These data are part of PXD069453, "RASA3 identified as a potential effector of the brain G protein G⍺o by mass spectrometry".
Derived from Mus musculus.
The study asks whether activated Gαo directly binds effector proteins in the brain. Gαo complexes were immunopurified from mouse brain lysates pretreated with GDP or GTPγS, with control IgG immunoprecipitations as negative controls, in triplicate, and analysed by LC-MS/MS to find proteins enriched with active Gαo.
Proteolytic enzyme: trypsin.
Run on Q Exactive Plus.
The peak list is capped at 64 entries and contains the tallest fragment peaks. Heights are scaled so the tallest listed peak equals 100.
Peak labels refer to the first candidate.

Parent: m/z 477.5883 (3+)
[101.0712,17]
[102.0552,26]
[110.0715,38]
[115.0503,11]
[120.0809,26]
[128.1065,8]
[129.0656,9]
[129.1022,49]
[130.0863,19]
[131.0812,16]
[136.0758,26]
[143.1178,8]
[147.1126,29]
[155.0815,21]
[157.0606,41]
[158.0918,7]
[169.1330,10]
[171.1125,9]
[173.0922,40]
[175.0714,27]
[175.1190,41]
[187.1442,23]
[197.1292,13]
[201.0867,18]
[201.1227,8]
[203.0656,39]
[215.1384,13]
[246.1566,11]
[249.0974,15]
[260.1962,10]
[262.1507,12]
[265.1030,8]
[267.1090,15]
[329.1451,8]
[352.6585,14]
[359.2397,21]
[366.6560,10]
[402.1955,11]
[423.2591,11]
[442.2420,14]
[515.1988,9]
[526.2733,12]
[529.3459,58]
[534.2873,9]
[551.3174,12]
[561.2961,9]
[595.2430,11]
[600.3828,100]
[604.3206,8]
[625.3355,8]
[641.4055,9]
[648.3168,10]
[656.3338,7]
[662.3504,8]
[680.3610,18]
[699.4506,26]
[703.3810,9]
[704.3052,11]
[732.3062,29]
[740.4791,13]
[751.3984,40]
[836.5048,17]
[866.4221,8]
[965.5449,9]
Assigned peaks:
175.1190  y1
246.1566  y2
359.2397  y3
529.3459  y5
600.3828  y6
699.4506  y7
836.5048  y8
965.5449  y9
680.3610  y12²⁺
201.0867  b2
329.1451  b3
595.2430  b5
732.3062  b6
366.6560  b6²⁺
158.0918  y1-NH3
173.0922  a2
704.3052  a6
101.0712  imm. Q
102.0552  imm. E
110.0715  imm. H
Best hit: AEQHEHVAGLLAR (0.99)
Modified residues: none
Chemical formula: C61H99N21O19
Theoretical neutral mass: 1429.7426 Da
Precursor error: +0.3 ppm
Intensity explained: 43%
From protein: Death-associated protein kinase 1 (Dapk1, Q80YE7)
Species: Mus musculus